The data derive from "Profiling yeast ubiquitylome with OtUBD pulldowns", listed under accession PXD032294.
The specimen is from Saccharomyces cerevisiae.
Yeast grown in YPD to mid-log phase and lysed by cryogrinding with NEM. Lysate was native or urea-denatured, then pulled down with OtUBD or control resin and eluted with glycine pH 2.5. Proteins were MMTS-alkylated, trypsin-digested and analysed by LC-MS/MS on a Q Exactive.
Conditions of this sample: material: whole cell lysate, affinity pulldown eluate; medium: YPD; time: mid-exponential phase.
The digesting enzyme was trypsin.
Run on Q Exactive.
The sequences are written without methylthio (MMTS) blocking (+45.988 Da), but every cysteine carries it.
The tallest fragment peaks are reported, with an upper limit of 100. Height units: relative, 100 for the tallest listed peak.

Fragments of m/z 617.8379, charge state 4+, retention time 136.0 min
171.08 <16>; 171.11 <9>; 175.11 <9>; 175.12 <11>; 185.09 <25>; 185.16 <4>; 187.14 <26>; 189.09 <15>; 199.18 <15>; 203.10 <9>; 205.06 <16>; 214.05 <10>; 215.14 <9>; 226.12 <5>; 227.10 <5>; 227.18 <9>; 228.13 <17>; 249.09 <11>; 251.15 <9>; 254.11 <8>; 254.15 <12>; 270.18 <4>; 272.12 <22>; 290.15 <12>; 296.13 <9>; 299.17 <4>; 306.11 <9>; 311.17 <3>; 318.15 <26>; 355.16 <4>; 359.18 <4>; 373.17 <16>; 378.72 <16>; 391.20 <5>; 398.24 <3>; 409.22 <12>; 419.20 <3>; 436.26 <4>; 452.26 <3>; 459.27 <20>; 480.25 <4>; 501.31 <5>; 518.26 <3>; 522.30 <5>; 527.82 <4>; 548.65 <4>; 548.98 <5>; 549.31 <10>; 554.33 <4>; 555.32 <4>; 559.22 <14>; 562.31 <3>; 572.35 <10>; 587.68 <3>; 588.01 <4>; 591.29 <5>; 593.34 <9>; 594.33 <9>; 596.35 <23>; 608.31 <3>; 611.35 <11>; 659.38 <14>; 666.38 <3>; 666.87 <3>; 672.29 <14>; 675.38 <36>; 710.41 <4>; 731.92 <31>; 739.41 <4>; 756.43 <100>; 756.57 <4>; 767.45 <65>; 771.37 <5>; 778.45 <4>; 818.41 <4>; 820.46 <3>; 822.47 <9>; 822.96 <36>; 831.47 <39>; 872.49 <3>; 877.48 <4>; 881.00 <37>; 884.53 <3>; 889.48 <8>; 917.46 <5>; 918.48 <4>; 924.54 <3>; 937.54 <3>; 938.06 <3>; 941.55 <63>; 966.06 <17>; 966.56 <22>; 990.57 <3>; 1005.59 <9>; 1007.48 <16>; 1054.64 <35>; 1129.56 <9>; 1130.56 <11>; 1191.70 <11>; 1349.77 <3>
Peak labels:
y_1 +R: 175.12
y_4 +ANV: 459.27
y_5 +I: 572.35
y_6 +S: 659.38
y_7 +P: 756.43
y_7 2+: 378.72
y_8 +K: 884.53
y_9 +G: 941.55
y_10 +L: 1054.64
y_10 2+: 527.82
y_11 +H: 1191.70
y_11 2+: 596.35
y_13 +SA: 1349.77
y_13 2+: 675.38
y_14 2+ +L: 731.92
y_15 2+ +A: 767.45
y_16 2+ +Q: 831.47
y_17 2+ +V: 881.00
y_17 3+: 587.68
y_18 2+ +L: 937.54
y_19 2+ +G: 966.06
b_2 +ST: 189.09
y_5-NH3: 555.32
y_7-NH3: 739.41
y_13-H2O 2+: 666.38
y_13-NH3 2+: 666.87
y_16-H2O 2+: 822.47
y_16-NH3 2+: 822.96
y_17-NH3 2+: 872.49
b_2-H2O: 171.08
b_3-H2O: 272.12
b_4-H2O: 373.17
GL internal: 171.11
TT-CO internal: 175.11
PS internal: 185.09
TT internal: 203.10
M[Oxidation]G internal: 205.06
VQ internal: 228.13
TM[Oxidation] internal: 249.09
HL internal: 251.15
GLV internal: 270.18
SAH internal: 296.13
VQA internal: 299.17
TM[Oxidation]G internal: 306.11
M[Oxidation]GL internal: 318.15
GLVQ internal: 398.24
LSAH internal: 409.22
TM[Oxidation]GL internal: 419.20
HLGK internal: 436.26
y_19 2+ iso1: 966.56
Matches:
  STTTM[Oxidation]GLVQALSAHLGKPSIANVR (almost certain)
Modified residues: oxidation on M5 | Formula: C105H182N32O34S | Explained intensity: 72% | Bond coverage: 17 of 23 | From protein: C-1-tetrahydrofolate synthase, mitochondrial (MIS1, P09440) | Protein positions: 415-438 | Measured neutral mass: 2467.322 Da | Residues whose order the peaks leave open: S1-T2, T3-M5, S12-A13, A21-V23